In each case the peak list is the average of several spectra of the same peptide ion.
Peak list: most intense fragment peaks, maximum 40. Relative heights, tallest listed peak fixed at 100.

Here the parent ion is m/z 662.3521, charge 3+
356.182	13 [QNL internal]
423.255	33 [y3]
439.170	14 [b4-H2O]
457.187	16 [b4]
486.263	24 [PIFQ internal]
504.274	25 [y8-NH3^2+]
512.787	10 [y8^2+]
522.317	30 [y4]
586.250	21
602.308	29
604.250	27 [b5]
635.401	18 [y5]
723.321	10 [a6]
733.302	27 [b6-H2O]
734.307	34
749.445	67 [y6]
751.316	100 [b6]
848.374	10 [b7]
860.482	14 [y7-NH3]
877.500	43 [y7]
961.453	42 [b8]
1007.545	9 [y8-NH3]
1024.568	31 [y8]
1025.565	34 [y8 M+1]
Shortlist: {"EPTEFFPIFQNLVIYK": "confident"}
Mods: none; Formula: C98H141N19O25; Calculated mass: 1984.0346 Da; Matched intensity: 88%; Backbone bonds with an ion: 10 of 15

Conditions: The analysed material came from Zea mays. Precursor fragmentation: CID.